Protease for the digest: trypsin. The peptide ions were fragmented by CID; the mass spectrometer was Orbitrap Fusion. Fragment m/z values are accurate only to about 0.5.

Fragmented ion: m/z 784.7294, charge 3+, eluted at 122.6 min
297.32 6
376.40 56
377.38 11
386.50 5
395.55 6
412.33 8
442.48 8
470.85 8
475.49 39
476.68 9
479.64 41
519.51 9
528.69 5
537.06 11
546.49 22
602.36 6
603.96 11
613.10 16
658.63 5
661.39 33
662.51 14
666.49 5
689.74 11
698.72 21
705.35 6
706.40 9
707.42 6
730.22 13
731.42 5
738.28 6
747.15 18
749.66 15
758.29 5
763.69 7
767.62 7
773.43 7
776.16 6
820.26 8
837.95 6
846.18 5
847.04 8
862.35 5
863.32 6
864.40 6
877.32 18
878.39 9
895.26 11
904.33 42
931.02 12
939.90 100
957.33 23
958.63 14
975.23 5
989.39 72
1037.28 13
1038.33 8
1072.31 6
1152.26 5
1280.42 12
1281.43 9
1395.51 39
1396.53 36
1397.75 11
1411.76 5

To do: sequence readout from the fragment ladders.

With a charge of 3+, the precursor at m/z 784.7294 amounts to 2351.166 Da as a neutral molecule.

Start at 19.018 (water plus a proton) and follow the y series from the C-terminus:
y1 376.40: +357.38 = K(+229.16)
y2 475.49: +99.09 = V
y3 546.49: +71.00 = A
y4 661.39: +114.90 = D
y ion 957.33: +295.94 = a gap that this step does not resolve
y ion 1072.31: +114.98 = D
What remains between the final y ion and the whole peptide (MH+)? 1279.86 = a gap that this step does not resolve

Series: b; read from: N-terminus; start: a proton (1.007):
b ion 602.36: +601.35 = a gap consistent with W + W, after taking off the terminal +229.16
b ion 730.22: +127.86 = Q
b ion 877.32: +147.10 = F
b ion 1037.28: +159.96 = C(+57.02)
b ion 1152.26: +114.98 = D
b ion 1280.42: +128.16 = Q
b ion 1395.51: +115.09 = D

Putting the steps together: <601.35>QFC[Carbamidomethyl]DQD<295.94>DAVK[TMT6plex]. This is not a full sequence.

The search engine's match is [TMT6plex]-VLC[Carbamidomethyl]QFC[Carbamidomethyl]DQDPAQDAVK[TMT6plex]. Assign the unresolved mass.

The gap of 601.35 is [TMT6plex]-VLC[Carbamidomethyl], calculated 601.346.
The gap of 295.94 is PAQ, calculated 296.148.
Calculated mass 2351.166 Da; observed 2351.166 Da.

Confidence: secure
Peak annotations: 939.90: b14++ | 989.39: b15++ | 376.40: y1 | 904.33: b13++ | 479.64: y7++ | 1395.51: b9 | 475.49: y2 | 1396.53: b9 isotope | 661.39: y4 | 957.33: y7 | 546.49: y3 | 698.72: b9++ | 877.32: b5 | 747.15: b10++ | 662.51: y4 isotope | 730.22: b4 | 1037.28: b6 | 1280.42: b8 | 537.06: y8++ | 377.38: y1 isotope | 1281.43: b8 isotope | 476.68: y2 isotope | 878.39: b5 isotope | 1038.33: b6 isotope | 773.43: b11-H2O++ | 602.36: b3 | 1072.31: y8 | 1152.26: b7 | 846.18: b12++